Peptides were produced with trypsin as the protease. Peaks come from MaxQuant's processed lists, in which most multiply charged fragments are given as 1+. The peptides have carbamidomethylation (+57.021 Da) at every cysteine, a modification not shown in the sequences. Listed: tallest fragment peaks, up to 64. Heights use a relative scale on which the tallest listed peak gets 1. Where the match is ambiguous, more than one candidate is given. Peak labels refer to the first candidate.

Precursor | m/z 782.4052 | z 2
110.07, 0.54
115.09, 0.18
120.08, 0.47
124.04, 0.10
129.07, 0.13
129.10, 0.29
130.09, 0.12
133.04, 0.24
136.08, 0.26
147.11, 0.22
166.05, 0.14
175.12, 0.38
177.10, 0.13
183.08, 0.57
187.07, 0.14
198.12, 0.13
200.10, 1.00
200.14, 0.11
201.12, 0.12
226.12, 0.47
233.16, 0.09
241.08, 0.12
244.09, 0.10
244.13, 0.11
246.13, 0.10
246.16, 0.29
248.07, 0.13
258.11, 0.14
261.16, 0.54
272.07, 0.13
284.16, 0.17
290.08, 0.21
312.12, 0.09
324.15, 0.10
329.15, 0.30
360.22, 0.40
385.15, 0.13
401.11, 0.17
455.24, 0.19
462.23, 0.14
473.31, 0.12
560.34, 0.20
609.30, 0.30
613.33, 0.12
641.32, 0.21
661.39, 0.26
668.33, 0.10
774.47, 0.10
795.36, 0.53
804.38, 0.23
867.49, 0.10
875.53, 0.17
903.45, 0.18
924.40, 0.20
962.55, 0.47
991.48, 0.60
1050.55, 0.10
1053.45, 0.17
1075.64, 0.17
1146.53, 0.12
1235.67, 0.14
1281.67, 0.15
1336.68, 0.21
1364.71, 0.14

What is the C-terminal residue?
Residue: lysine (K).

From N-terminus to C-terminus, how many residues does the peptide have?
Its length is 14 residues.

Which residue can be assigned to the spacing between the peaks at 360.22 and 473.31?
The gap comes to 113.09. The residue that fits is leucine or isoleucine (L/I), residue mass 113.08.

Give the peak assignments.
147.11 is y1 +K, 261.16 is y2 +N, 360.22 is y3 +V, 473.31 is y4 +I, 560.34 is y5 +S, 661.39 is y6 +T, 774.47 is y7 +L, 875.53 is y8 +T, 962.55 is y9 +S, 1075.64 is y10 +L, 1235.67 is y11 +C, 1364.71 is y12 +E, 200.10 is b2 +AQ, 329.15 is b3 +E, 129.10 is y1-H2O, 130.09 is y1-NH3, 244.13 is y2-NH3, 183.08 is b2-NH3, 312.12 is b3-NH3, 133.04 is C(cam) immonium

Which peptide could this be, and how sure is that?
AQECLSTLTSIVNK, 0.99

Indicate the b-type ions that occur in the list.
b2 and b3.

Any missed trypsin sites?
The peptide contains none.